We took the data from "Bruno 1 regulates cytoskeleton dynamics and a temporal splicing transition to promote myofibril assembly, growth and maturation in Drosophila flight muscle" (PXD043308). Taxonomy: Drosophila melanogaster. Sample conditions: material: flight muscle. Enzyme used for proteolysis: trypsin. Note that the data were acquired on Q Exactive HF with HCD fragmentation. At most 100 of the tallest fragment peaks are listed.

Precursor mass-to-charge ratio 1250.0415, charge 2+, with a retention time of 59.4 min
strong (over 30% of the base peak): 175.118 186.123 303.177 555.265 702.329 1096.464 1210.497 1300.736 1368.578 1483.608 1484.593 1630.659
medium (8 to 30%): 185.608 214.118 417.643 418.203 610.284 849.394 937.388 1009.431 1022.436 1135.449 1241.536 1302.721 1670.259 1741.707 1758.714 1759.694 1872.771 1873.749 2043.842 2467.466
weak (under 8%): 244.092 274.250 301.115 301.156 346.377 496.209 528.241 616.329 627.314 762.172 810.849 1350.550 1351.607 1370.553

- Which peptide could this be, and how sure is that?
  NVQDGLNQFDGTNSC[Carbamidomethyl]FFHDGAR (prob. 0.99)

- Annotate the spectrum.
  - y1, 175.118
- y3, 303.177
- y4, 418.203
- y5, 555.265
- y6, 702.329
- y7, 849.394
- y8, 1009.431
- y9, 1096.464
- y10, 1210.497
- y12, 1368.578
- y13, 1483.608
- y14, 1630.659
- y15, 1758.714
- y16, 1872.771
- b2, 214.118
- b6, 627.314
- y12-H2O, 1350.550
- y15-NH3, 1741.707
- b5-H2O, 496.209
- b6-NH3, 610.284
- a2, 186.123
- precursor-NH3^2, 1241.536
- QD internal, 244.092
- QDG internal, 301.115